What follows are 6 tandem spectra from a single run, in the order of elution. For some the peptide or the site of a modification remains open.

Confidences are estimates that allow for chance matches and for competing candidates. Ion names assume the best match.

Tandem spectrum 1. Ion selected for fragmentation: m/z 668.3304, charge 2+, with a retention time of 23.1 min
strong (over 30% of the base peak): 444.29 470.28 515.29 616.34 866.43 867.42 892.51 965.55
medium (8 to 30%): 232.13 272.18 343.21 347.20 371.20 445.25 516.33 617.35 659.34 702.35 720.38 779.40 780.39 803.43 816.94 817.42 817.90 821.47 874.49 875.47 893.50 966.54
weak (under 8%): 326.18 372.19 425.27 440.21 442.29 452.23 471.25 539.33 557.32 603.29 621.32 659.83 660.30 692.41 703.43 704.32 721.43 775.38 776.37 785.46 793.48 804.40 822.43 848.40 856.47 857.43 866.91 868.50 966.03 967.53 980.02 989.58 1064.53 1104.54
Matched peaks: y2 (232.13); y3 (347.20); y4 (444.29); y5 (515.29); y6 (616.34); y7 (779.40); y8 (866.43); y9 (965.55); y10 (1064.53); b3 (272.18); b4 (371.20); b5 (470.28); b6 (557.32); b7 (720.38); b8 (821.47); b9 (892.51); b10 (989.58); b11 (1104.54); y8-H2O (848.40); b5-H2O (452.23); b6-H2O (539.33); b7-H2O (702.35); b8-H2O (803.43); b9-H2O (874.49); a4 (343.21); a5 (442.29); a7 (692.41); a8 (793.48); prec-H2O^2 (659.34); b4 iso1 (372.19); y4 iso1 (445.25); b5 iso1 (471.25); y5 iso1 (516.33); y6 iso1 (617.35); b7-H2O iso1 (703.43); b7 iso1 (721.43); y7 iso1 (780.39); b8-H2O iso1 (804.40); b8 iso1 (822.43); b9-H2O iso1 (875.47); b9 iso1 (893.50)
Candidates:
1. VGDVVSYTAPN(deam)GR: 99%
Calculated monoisotopic mass: 1334.6466 Da | Neutral mass: 1334.646 Da | Order not shown by the fragments: V1-D3, G12-R13

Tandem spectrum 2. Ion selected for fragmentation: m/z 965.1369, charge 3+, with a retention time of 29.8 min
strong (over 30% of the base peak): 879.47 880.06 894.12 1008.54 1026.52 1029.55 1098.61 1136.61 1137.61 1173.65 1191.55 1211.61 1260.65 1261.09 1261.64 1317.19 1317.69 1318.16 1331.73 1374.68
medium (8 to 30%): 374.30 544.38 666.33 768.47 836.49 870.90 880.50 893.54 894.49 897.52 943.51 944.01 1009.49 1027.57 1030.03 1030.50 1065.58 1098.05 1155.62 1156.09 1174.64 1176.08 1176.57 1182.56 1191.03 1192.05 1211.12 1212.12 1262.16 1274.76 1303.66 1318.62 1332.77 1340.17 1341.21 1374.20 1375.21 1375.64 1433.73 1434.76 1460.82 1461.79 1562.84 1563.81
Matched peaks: y3 (374.30); y5 (544.38); y7 (768.47); y8 (897.52); y9 (1026.52); y10 (1173.65); y11 (1274.76); y12 (1331.73); y13 (1460.82); y16^2 (879.47); y18^2 (943.51); y20^2 (1029.55); y23^2 (1191.55); y26^2 (1340.17); y26^3 (894.12); b8 (836.49); b9 (893.54); b10 (1008.54); b11 (1065.58); b12 (1136.61); b15 (1433.73); b16 (1562.84); b24^2 (1211.12); b25^2 (1260.65); b26^2 (1317.19); b27^2 (1374.20); b14-NH3 (1303.66); y21^2 or b22-H2O^2 (1098.05); y22^2 or y10-H2O (1155.62); b10 iso1 (1009.49); y9 iso1 (1027.57); b12 iso1 (1137.61); y10 iso1 (1174.64); y12 iso1 (1332.77); b15 iso1 (1434.76); y13 iso1 (1461.79); b16 iso1 (1563.81)
Candidates:
1. TLNALADHGN(deam)GAPSIEGTFEESHAVINK: 95%
Calculated monoisotopic mass: 2892.3890 Da | Neutral mass: 2892.389 Da | Order not shown by the fragments: T1-L2, N3-L5, A6-H8, P13-I15, S22-H23

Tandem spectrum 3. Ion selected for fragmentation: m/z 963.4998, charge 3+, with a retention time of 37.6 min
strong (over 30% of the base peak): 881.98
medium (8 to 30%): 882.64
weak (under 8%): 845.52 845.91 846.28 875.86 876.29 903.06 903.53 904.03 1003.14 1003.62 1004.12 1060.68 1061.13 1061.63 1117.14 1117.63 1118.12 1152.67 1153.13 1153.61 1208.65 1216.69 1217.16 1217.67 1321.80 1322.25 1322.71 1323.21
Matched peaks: y16^2 (903.06); y18^2 (1003.14); y20^2 (1117.14); y21^2 (1152.67); y24^2 (1321.80)
Candidates:
1. FVPLQAIDSIN(deam)GQSVEEALNRPQFSK: 40%
2. FVPLQAIDSINGQSVEEALN(deam)RPQFSK: 20%
3. FVPLQAIDSINGQSVEEALNRPQ(deam)FSK: 5%
4. something else: 35%
The site of the modification is ambiguous.
Neutral mass: 2887.478 Da

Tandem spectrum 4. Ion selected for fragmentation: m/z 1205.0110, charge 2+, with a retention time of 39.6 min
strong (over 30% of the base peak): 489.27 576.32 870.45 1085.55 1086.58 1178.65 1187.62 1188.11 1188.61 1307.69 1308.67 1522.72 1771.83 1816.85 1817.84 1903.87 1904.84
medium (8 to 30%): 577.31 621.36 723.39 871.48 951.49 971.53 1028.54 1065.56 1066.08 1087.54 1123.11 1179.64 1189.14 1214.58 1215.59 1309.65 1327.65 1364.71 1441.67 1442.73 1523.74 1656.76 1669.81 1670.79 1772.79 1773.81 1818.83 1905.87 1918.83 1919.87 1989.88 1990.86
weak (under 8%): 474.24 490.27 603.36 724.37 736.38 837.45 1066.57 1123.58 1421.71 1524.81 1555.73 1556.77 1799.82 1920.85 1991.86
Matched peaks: y4 (489.27); y5 (576.32); y6 (723.39); y7 (870.45); y8 (971.53); y9 (1028.54); y10 (1085.55); y11 (1214.58); y12 (1327.65); y13 (1441.67); y16 (1772.79); y17 (1919.87); y18 (1990.86); b5 (490.27); b18 (1920.85); b9-NH3 (951.49); b10-NH3 (1065.56); b13-NH3 (1364.71); b14-NH3 (1421.71); b15-NH3 (1522.72); b16-NH3 (1669.81); b17-NH3 (1816.85); b18-NH3 (1903.87); y5 iso1 (577.31); y7 iso1 (871.48); y10 iso1 (1086.58); y11 iso1 (1215.59); y13 iso1 (1442.73); b15-NH3 iso1 (1523.74); b16-NH3 iso1 (1670.79); y16 iso1 (1773.81); b17-NH3 iso1 (1817.84); b18-NH3 iso1 (1904.84); y18 iso1 (1991.86)
Candidates:
1. SSPM(ox)AFDTN(deam)NLEGGTFFSPEDE: 60%
2. SSPM(ox)AFDTNN(deam)LEGGTFFSPEDE: 25%
3. SSPM(ox)AFDTNNLEGGTFFSPEDE picked at isotope +1: 5%
Either deamidation, or the instrument picked a heavier isotope.
Neutral mass: 2408.007 Da

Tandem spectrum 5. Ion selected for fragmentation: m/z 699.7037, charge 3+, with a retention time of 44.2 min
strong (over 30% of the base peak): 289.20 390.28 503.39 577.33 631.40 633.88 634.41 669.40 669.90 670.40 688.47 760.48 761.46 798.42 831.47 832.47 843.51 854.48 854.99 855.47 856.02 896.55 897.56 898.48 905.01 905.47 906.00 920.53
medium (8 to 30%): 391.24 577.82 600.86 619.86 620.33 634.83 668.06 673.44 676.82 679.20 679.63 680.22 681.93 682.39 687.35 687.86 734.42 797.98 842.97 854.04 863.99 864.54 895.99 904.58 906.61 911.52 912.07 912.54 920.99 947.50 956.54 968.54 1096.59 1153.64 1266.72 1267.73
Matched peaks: y2 (289.20); y3 (390.28); y4 (503.39); y5 (631.40); y6 (760.48); y7 (831.47); y11^2 (600.86); y16^2 (863.99); y17^2 (920.53); b8 (798.42); b9 (897.56); b10 (968.54); b11 (1096.59); b12 (1153.64); b12^2 (577.33); b13 (1266.72); b13^2 (633.88); b14^2 (669.40); b17^2 (854.48); b18^2 (905.01); y17-H2O^2 (911.52); b18-H2O^2 (895.99); y3 iso1 (391.24); y6 iso1 (761.46); y7 iso1 (832.47); b9 iso1 (898.48); b13 iso1 (1267.73)
Candidates:
1. N(deam)AALDAQLVAQGIAEQLTNR: 75%
2. NAALDAQ(deam)LVAQGIAEQLTNR: 15%
The site of the modification is ambiguous.
Neutral mass: 2096.089 Da

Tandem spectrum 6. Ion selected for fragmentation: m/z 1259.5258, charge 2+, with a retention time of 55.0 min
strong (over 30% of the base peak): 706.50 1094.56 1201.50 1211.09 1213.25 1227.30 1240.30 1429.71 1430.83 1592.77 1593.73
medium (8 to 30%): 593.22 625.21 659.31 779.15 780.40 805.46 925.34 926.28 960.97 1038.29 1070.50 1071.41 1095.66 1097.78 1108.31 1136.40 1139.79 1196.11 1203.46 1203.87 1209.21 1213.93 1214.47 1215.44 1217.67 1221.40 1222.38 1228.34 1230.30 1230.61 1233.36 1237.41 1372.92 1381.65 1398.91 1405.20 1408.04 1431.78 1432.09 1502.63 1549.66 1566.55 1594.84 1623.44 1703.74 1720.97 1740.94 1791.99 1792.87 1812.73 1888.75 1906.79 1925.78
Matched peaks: y5 (593.22); y6 (706.50); y7 (805.46); y10 (1094.56); y13 (1429.71); y14 (1592.77); y15 (1720.97); y16 (1791.99); b5 (625.21); b8 (925.34); b9-H2O (1070.50); b9-NH3 (1071.41); b17-H2O (1906.79); b8 iso1 (926.28); y10 iso1 (1095.66); y13 iso1 (1430.83); y16 iso1 (1792.87)
Candidates:
1. WSC[+45.9877]SDTAQYGDYTSTVITDETK picked at isotope +1: 90%
Neutral mass: 2517.037 Da (M+1 peak)

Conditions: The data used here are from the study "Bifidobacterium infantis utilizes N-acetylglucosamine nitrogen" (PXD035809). Organisms in this study: Bifidobacterium longum subsp. infantis and Bifidobacterium longum subsp. infantis ATCC 15697 = JCM 1222 = DSM 20088. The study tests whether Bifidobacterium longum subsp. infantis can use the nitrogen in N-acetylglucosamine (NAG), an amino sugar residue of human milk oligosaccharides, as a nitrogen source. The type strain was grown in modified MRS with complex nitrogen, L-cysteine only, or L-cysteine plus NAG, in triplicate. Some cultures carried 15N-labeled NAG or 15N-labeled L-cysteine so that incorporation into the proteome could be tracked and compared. Protease for the digest: trypsin. MS instrument: Orbitrap Fusion. MS2 resolution: low (0.5 m/z tolerance).